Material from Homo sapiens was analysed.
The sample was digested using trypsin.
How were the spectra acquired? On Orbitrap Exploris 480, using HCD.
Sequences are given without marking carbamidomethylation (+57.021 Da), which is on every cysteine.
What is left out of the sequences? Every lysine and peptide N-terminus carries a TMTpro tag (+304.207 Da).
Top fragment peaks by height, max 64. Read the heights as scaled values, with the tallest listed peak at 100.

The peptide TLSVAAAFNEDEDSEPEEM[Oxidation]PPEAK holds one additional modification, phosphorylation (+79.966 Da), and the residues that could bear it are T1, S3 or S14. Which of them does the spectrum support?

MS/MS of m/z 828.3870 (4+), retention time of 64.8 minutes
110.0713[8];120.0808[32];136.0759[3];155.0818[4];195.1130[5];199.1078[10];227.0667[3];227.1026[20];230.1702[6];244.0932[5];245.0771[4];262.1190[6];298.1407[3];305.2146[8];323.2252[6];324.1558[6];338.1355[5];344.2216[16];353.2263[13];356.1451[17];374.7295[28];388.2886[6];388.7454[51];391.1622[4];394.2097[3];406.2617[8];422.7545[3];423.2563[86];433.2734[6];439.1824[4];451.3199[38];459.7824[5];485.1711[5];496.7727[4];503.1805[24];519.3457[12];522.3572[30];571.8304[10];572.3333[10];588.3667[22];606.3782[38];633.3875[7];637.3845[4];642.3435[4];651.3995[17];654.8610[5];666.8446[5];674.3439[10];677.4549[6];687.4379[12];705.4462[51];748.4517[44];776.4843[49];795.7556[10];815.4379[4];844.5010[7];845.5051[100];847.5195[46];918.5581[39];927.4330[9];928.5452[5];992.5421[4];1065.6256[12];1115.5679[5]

Result: site S14, TLSVAAAFNEDEDS[Phospho]EPEEM[Oxidation]PPEAK. The ions b4 at 705.4462, b5 at 776.4843 and b6 at 847.5195 fit S14 and not S3. A fit to b4 at 705.4462, b5 at 776.4843 and b6 at 847.5195 is obtained with S14 and not with T1.

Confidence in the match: firm
Peak annotations:
845.5051  y5
423.2563  y5^2
705.4462  b4
776.4843  b5
847.5195  b6
748.4517  y4
918.5581  b7
451.3199  y1
606.3782  b3
120.0808  imm. F
522.3572  y2
374.7295  y4^2
503.1805  internal-PEEM[Oxidation]
588.3667  b3-18
227.1026  internal-EP
356.1451  internal-EPE
651.3995  y3
519.3457  b2
687.4379  b4-18
1065.6256  b8
199.1078  internal-EP-28
674.3439  y9^2
406.2617  b1
305.2146  tag ion
633.3875  y3-18
677.4549  a4
262.1190  internal-FN
324.1558  internal-PPE
928.5452  y6-64
244.0932  internal-NE
195.1130  internal-PP
338.1355  internal-EPE-18
642.3435  y9-64^2
245.0771  internal-ED
992.5421  y6
391.1622  internal-FNE
496.7727  y6^2
298.1407  internal-PEA
227.0667  internal-ED-18